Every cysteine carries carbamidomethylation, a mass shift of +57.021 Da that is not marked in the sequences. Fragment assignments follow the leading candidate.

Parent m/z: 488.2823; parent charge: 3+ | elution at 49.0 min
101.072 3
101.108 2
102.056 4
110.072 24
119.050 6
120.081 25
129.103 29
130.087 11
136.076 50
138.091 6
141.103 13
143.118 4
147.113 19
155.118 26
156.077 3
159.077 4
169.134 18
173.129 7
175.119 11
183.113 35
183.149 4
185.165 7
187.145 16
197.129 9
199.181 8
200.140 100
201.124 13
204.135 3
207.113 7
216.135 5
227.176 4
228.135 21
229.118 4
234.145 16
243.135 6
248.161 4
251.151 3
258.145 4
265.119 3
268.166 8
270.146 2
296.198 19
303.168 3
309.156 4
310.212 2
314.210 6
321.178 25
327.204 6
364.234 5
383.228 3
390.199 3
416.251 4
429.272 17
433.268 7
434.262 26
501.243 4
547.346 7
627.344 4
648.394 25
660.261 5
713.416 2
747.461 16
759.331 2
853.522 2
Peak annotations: y1 (147.113); y2 (248.161); y5 (627.344); y7 (853.522); b2 (228.135); y1-H2O (129.103); y1-NH3 (130.087); a2 (200.140); int APV (268.166); int PVL (310.212); int LIH (364.234); imm K (101.108); imm E (102.056); imm H (110.072)
Call: NIDAPVLIHIETK (prob. 90%)
Molecular formula: C66H111N17O20
Precursor mass error: +4.1 ppm
Share of listed intensity explained: 32%
Cleavages seen: 5 of 12
Source protein: 1-deoxy-D-xylulose-5-phosphate synthase (dxs, A0AA87NN04)
Location: 270-282
Precursor neutral mass: 1461.825 Da
Likely interfering peptide: NLVTILSSK, charge 2, m/z 487.80; its peaks: y2 (234.145); y3 (321.178); b3 (327.204); y4 (434.262); y5 (547.346); y6 (648.394); y7 (747.461)

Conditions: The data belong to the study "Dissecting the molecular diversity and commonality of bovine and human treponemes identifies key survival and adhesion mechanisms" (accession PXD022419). Conditions of this sample: material: cell pellet. The enzyme used for digestion was trypsin. Measurements were performed with Q Exactive as the instrument.